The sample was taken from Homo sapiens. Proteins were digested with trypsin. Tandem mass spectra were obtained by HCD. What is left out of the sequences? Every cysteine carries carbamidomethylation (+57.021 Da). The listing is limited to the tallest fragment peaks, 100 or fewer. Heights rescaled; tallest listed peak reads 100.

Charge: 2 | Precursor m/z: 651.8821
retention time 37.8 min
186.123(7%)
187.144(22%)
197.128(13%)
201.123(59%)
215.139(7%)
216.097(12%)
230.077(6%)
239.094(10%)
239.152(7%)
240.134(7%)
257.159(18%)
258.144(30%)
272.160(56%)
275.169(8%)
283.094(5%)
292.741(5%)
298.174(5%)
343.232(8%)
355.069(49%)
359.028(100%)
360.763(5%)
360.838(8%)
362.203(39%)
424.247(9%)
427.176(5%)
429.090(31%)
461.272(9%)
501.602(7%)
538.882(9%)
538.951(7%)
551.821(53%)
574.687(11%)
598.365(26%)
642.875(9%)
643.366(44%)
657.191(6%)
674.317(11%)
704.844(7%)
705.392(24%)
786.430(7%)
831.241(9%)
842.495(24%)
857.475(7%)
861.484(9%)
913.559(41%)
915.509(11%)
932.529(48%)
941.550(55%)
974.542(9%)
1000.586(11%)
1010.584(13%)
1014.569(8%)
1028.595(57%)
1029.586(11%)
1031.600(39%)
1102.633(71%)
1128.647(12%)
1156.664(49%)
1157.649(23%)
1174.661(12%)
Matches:
#1 SLAVARPFVSQK | secure
Modifications: none; Formula: C59H99N17O16; Monoisotopic mass: 1301.7456 Da; Precursor error: +3.1 ppm; Matched intensity: 60%; Protein: Leukotriene B4 receptor 1 (LTB4R, Q15722); Precursor neutral mass: 1301.750 Da; Residues whose order the peaks leave open: S1-L2, P7-F8, Q11-K12
Ions assigned: 275.169 [y2] | 362.203 [y3] | 461.272 [y4] | 705.392 [y6] | 861.484 [y7] | 932.529 [y8] | 1031.600 [y9] | 1102.633 [y10] | 551.821 [y10 2+] | 201.123 [b2] | 272.160 [b3] | 598.365 [b6] | 842.495 [b8] | 941.550 [b9] | 1028.595 [b10] | 257.159 [y2-H2O] | 258.144 [y2-NH3] | 915.509 [y8-NH3] | 1014.569 [y9-NH3] | 1010.584 [b10-H2O] | 913.559 [a9] | 1000.586 [a10] | 642.875 [p-H2O 2+] | 643.366 [p-NH3 2+] | 216.097 [internal SQ]